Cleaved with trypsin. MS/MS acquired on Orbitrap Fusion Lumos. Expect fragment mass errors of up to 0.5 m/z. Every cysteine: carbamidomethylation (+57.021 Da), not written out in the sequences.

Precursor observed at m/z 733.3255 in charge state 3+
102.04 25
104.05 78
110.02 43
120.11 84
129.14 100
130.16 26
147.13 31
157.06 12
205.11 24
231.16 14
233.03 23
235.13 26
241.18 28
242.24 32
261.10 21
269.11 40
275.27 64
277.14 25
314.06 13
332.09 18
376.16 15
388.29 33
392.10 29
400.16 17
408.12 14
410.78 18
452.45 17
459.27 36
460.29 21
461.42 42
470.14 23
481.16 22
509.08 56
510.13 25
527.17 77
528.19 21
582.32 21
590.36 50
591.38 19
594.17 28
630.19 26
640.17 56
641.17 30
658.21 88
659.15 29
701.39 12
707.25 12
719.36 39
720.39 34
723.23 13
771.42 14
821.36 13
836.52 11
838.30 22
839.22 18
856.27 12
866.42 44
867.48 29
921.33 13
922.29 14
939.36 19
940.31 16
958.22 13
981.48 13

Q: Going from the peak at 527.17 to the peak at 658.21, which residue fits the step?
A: Between the peaks lies a gap of 131.04, matching methionine (M), for which the residue mass is 131.04.

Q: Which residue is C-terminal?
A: K, that is, lysine.

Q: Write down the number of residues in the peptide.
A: Residue count: 18.

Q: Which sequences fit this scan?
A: EEMHMPTTMEDFEMALKK
Certainty: 99%

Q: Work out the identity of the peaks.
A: 102.04 a1+ | 104.05 Imm-M | 110.02 Imm-H | 120.11 Imm-F | 129.14 y1-H2O+ | 147.13 y1+ | 231.16 a2+ | 275.27 y2+ | 388.29 y3+ | 459.27 y4+ | 527.17 b4+ | 528.19 b4+ M+1 | 590.36 y5+ | 591.38 y5+ M+1 | 630.19 a5+ | 640.17 b5-H2O+ | 641.17 b5-H2O+ M+1 | 658.21 b5+ | 659.15 b5+ M+1 | 701.39 y6-H2O+ | 719.36 y6+ | 836.52 y14++ | 838.30 b7-H2O+ | 856.27 b7+ | 866.42 y7+ | 867.48 y7+ M+1 | 939.36 b8-H2O+ | 981.48 y8+